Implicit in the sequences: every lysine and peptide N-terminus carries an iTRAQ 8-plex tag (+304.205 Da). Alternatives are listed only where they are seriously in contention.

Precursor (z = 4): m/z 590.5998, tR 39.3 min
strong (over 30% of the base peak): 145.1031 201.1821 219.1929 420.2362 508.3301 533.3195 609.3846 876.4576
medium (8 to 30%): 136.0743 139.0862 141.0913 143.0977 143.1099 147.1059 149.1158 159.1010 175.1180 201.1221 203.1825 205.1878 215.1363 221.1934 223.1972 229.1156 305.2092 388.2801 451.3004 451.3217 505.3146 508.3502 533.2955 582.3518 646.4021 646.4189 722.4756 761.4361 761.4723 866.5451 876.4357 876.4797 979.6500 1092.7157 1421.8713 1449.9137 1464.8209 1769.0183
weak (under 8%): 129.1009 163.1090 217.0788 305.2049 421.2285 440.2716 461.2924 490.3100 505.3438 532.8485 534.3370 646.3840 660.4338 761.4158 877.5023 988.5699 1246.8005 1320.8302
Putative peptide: DLLDDLKSELTGK [secure]
PTMs: only the fixed ones | Elemental formula: C83[13C]21H179N24[15N]3O33 | Bonds covered: 10 of 12 | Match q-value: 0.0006 | Order taken from the database: L6-K7, S8-E9
Peaks accounted for: b1 420.2362, b2 533.3195, y2 508.3301, b5 876.4576, y3 609.3846, cleaved tag 305.2092, y1 451.3217, b4 761.4361, y4 722.4756, b3 646.4021, b7 1421.8713

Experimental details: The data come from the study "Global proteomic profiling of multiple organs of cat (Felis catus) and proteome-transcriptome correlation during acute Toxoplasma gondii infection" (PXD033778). Sample species: Felis catus. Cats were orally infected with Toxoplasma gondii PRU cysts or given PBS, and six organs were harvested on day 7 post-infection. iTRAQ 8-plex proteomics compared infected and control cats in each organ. Experimental condition: time: 7 days post-infection. Cleaved with trypsin. The measurements were made on TripleTOF 5600.